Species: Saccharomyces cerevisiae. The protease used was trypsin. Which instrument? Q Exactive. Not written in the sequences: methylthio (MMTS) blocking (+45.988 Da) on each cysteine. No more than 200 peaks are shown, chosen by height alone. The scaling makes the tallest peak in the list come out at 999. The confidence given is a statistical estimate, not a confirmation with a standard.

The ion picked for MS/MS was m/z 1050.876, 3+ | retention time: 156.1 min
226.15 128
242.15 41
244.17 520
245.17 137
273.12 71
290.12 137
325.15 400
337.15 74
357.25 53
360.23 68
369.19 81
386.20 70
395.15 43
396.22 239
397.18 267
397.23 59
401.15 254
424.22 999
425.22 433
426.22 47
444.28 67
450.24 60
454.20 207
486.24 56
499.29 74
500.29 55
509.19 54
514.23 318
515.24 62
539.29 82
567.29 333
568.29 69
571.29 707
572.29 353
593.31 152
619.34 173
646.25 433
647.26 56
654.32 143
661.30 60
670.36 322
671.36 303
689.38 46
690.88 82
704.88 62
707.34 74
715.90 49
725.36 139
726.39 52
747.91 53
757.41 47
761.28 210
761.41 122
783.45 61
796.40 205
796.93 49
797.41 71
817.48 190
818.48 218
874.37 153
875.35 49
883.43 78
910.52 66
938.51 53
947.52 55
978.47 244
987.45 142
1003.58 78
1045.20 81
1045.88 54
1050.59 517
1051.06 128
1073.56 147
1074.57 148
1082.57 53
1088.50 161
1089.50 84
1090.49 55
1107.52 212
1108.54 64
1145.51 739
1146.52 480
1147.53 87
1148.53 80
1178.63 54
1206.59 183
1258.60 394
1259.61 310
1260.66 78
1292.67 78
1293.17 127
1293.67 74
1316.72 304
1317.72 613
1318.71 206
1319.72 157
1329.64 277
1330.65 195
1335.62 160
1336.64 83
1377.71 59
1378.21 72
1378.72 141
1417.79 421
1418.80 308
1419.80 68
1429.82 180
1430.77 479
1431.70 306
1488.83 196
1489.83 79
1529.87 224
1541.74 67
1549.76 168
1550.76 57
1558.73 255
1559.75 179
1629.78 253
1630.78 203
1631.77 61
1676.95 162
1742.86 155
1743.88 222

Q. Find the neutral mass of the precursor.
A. The neutral mass is 3149.606 Da, from (m/z − 1.00728) × 3.

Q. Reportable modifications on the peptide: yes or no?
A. None.

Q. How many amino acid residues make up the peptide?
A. It has 32 residues.

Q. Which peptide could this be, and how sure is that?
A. STAHGISAASGKVGAIIAQTALGTLIDHNCAR [99%]

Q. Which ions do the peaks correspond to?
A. 242.15 is int. GAI | 369.19 is a4 | 395.15 is y3 | 397.18 is b4 | 454.20 is b5 | 509.19 is y4 | 539.29 is a6 | 567.29 is b6 | 568.29 is b6 13C | 646.25 is y5 | 647.26 is y5 13C | 654.32 is b7 | 704.88 is b16++ | 707.34 is b8-H2O | 725.36 is b8 | 761.28 is y6 | 796.40 is b9 | 796.93 is b18++ | 874.37 is y7 | 883.43 is b10 | 938.51 is b21-NH3++ | 987.45 is y8 | 1045.20 is prec-NH3+++ | 1082.57 is b24++ | 1088.50 is y9 | 1089.50 is y9 13C | 1145.51 is y10 | 1146.52 is y10 13C | 1147.53 is y10 13C2 | 1148.53 is y10 13C3 | 1258.60 is y11 | 1259.61 is y11 13C | 1292.67 is y26++ | 1293.17 is y26++ 13C | 1293.67 is y26++ 13C2 | 1329.64 is y12 | 1330.65 is y12 13C | 1377.71 is y28++ | 1378.21 is y28++ 13C | 1378.72 is b29++ | 1558.73 is y14 | 1629.78 is y15 | 1630.78 is y15 13C | 1742.86 is y16 | 1743.88 is y16 13C

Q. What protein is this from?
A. Inorganic phosphate transporter PHO84 (PHO84, P25297), residues 481 to 512.

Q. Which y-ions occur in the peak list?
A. y3, y4, y5, y6, y7, y8, y9, y10, y11, y12, y14, y15, y16, y26 and y28.

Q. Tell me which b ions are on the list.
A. b4, b5, b6, b7, b8, b9, b10, b16, b18, b24 and b29.

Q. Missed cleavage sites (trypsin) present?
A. The missed-cleavage count is 1, with no cut after K12.